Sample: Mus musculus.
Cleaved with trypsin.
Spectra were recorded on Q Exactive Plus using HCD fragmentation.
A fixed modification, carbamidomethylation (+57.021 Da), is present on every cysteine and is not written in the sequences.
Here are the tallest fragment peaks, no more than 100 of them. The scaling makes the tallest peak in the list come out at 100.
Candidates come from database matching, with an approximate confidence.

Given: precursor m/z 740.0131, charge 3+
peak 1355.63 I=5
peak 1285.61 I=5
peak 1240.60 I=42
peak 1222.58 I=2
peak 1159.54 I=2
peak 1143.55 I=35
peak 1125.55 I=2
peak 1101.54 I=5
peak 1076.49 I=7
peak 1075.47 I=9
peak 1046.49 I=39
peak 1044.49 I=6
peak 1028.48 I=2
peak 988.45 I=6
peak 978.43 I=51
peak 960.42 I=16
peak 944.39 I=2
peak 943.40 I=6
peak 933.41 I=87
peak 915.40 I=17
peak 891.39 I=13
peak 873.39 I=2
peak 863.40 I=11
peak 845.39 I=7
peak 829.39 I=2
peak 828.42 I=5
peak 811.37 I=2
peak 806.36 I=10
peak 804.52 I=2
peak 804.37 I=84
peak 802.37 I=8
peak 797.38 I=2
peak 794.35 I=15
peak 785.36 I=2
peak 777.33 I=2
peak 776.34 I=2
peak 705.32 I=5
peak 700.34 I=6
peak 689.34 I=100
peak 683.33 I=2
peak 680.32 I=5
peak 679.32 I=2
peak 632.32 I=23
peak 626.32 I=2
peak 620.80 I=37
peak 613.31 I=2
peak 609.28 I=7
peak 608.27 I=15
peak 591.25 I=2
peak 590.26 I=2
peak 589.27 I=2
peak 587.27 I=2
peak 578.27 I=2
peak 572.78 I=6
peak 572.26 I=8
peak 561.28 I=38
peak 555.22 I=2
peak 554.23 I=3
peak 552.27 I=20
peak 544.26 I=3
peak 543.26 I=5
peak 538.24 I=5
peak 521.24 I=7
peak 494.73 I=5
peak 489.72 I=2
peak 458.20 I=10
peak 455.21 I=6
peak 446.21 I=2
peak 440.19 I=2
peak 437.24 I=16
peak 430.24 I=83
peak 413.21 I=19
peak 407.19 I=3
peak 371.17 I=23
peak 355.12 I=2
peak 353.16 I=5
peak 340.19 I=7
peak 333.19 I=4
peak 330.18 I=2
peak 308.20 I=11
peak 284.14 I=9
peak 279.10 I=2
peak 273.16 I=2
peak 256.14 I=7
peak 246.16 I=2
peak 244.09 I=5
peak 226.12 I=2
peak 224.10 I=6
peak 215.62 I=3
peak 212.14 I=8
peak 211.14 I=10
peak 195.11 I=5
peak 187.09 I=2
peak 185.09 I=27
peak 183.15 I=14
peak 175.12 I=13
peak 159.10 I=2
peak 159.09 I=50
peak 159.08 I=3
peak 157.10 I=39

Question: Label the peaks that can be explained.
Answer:
m/z 175.12: y1+ +R
m/z 246.16: y2+ +A
m/z 333.19: y3+ +S
m/z 430.24: y4+ +P
m/z 215.62: y4++
m/z 561.28: y5+ +M
m/z 632.32: y6+ +A
m/z 689.34: y7+ +G
m/z 804.37: y8+ +D
m/z 933.41: y9+ +E
m/z 1046.49: y10+ +L
m/z 1143.55: y11+ +P
m/z 1240.60: y12+ +P
m/z 620.80: y12++
m/z 1355.63: y13+ +D
m/z 185.09: b2+ +SP
m/z 371.17: b3+ +W
m/z 458.20: b4+ +S
m/z 700.34: b6+ +NK
m/z 863.40: b7+ +Y
m/z 978.43: b8+ +D
m/z 489.72: b8++
m/z 1075.47: b9+ +P
m/z 538.24: b9++
m/z 1285.61: b11+ +PL
m/z 829.39: b15++
m/z 413.21: y4-NH3+
m/z 544.26: y5-NH3+
m/z 915.40: y9-H2O+
m/z 1028.48: y10-H2O+
m/z 1222.58: y12-H2O+
m/z 353.16: b3-H2O+
m/z 440.19: b4-H2O+
m/z 554.23: b5-H2O+
m/z 555.22: b5-NH3+
m/z 845.39: b7-H2O+
m/z 960.42: b8-H2O+
m/z 157.10: a2+
m/z 183.15: internal-PL-CO
m/z 195.11: internal-PP
m/z 211.14: internal-PL
m/z 244.09: internal-DGA
m/z 256.14: internal-PW-CO
m/z 279.10: internal-YD
m/z 284.14: internal-PW
m/z 308.20: internal-PPL
m/z 330.18: internal-SNK
m/z 340.19: internal-PLE
m/z 407.19: internal-KYD
m/z 437.24: internal-PPLE
m/z 455.21: internal-PLED
m/z 521.24: internal-NKYD
m/z 552.27: internal-PPLED
m/z 613.31: internal-PWSNK
m/z 159.09: Imm-W

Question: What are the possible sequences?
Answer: SPWSNKYDPPLEDGAMPSAR
ID confidence: near certain, 99%
Next best: n/a

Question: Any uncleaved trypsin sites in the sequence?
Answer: After K6; 1 in total.